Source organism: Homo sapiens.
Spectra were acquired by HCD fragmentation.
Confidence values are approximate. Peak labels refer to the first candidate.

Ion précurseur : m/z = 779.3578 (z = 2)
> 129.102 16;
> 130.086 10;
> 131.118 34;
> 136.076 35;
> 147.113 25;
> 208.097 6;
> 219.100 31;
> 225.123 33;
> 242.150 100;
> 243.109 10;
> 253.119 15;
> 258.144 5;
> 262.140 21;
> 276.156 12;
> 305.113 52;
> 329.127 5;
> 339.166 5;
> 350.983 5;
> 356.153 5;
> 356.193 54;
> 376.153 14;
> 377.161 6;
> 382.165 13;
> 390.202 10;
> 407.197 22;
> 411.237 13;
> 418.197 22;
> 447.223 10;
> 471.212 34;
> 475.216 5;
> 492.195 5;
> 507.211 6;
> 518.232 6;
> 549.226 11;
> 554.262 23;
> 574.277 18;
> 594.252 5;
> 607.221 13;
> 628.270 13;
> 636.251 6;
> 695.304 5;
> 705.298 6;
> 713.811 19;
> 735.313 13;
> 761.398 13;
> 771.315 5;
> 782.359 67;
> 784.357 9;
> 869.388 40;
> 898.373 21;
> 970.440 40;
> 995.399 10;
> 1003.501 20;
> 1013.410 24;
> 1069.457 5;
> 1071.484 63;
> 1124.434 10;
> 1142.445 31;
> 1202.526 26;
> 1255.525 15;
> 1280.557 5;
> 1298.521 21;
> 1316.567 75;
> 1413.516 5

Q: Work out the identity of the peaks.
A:
147.11 → y1+ +K
276.16 → y2+ +E
407.20 → y3+ +M
554.26 → y4+ +F
782.36 → y6+ +PM
869.39 → y7+ +S
970.44 → y8+ +T
1071.48 → y9+ +T
1202.53 → y10+ +M
1316.57 → y11+ +N
242.15 → b2+ +IQ
356.19 → b3+ +N
129.10 → y1-H2O+
130.09 → y1-NH3+
258.14 → y2-H2O+
713.81 → y12-H2O++
225.12 → b2-NH3+
339.17 → b3-NH3+
243.11 → internal QN
507.21 → internal PMFM
636.25 → internal PMFME

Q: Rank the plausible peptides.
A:
* IQNMTTSPMFMEK - 99%

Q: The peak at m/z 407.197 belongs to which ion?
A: m/z 407.197 is assigned as y3+, that is, the last 3 residues (MEK), charge 1+.